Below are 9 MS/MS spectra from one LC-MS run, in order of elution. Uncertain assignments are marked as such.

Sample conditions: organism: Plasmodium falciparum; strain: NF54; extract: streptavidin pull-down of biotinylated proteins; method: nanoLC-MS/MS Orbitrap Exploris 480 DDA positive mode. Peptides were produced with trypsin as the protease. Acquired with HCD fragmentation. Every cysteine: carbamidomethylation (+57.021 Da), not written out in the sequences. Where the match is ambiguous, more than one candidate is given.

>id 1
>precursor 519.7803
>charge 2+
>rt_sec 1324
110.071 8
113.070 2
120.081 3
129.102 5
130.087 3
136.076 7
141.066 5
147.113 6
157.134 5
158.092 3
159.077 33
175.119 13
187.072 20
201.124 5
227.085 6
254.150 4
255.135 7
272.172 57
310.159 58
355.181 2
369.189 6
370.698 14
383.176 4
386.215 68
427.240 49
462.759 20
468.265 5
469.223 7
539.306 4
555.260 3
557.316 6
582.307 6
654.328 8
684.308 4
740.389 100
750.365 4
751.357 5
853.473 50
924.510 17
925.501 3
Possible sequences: no confident match

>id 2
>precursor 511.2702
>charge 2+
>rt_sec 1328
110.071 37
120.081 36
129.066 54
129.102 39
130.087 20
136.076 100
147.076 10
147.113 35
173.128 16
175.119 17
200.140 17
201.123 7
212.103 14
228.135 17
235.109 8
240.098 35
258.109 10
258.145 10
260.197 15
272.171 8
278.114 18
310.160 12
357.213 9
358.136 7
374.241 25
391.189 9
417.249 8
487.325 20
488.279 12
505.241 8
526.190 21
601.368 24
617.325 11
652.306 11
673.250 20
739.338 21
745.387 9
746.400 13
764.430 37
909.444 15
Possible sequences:
1. EQYNINIK, very strong, 98%
Matched intensity: 53%
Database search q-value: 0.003
Stretches of unproven order: E1-Q2
Peak annotations: {"imm. Y": 136.076, "y1-H2O": 129.102, "y6": 764.430, "y1": 147.113, "b2-H2O": 240.098, "y3": 374.241, "y5": 601.368, "y1-NH3": 130.087, "y4": 487.325, "YN internal": 278.114, "NI internal": 228.135, "NI-CO internal": 200.140, "y2": 260.197, "b2": 258.109, "y3-NH3": 357.213, "YNIN internal": 505.241}

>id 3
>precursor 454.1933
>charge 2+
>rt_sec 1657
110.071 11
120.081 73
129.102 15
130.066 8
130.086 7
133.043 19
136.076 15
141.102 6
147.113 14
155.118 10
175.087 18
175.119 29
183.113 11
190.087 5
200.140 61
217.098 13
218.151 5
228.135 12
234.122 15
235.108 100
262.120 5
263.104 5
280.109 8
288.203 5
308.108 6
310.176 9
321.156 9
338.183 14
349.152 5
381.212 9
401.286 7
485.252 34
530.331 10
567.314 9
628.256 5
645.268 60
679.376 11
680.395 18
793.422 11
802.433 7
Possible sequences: no reliable match

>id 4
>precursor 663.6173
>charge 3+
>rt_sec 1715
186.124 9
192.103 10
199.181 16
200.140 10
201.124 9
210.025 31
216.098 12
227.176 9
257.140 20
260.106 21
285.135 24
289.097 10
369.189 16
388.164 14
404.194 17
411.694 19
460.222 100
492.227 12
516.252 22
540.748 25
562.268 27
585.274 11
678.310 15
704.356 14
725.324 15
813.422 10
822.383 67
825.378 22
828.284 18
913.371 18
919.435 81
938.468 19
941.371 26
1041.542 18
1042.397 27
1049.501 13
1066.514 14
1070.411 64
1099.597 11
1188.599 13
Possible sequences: unassigned

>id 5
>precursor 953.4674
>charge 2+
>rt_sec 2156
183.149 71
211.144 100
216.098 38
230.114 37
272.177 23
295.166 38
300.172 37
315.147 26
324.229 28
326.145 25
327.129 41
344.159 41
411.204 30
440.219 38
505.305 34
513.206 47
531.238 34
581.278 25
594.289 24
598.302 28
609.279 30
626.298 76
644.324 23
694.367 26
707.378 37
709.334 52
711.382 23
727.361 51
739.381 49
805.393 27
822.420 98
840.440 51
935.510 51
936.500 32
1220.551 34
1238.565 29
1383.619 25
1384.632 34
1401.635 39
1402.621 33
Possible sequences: no reliable match

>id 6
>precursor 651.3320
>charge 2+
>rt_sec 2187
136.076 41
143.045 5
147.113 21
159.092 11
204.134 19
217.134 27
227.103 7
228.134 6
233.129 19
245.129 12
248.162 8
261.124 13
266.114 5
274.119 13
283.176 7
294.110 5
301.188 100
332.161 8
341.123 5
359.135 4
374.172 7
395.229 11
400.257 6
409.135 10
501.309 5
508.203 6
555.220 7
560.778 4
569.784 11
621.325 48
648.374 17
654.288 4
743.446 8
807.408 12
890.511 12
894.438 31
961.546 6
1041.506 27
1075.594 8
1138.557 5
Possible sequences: not identified
Some peaks fit a peptide that may have been co-isolated: YPFSWPEFTK/2 at m/z 651.32, with y1 147.113, y2 248.162, b2 261.124, y3 395.229, y5 621.325, y6 807.408, y7 894.438, y8 1041.506, y9 1138.557

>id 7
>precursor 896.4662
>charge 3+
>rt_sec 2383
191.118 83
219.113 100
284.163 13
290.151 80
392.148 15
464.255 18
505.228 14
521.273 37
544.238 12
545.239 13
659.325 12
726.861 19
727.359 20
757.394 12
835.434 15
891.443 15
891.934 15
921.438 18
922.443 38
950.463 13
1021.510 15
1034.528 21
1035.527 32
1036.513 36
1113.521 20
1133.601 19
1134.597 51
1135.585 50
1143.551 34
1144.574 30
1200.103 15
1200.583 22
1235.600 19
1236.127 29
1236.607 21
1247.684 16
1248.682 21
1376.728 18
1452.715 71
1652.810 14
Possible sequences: no confident match

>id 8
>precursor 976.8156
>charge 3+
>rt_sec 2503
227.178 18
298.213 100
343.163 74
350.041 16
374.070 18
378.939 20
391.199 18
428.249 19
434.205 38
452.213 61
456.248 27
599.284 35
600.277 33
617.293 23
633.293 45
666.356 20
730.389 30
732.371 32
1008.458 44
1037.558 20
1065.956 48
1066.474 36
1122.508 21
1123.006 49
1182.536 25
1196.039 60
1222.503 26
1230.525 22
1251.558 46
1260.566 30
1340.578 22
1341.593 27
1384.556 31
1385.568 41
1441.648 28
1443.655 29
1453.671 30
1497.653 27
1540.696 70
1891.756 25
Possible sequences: no peptide assigned

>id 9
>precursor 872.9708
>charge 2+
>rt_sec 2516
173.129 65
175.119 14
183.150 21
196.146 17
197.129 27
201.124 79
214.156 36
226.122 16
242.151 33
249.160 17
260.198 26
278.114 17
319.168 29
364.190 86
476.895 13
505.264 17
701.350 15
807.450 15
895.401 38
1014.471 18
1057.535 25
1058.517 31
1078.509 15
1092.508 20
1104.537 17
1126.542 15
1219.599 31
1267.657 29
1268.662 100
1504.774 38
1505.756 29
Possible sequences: no confident match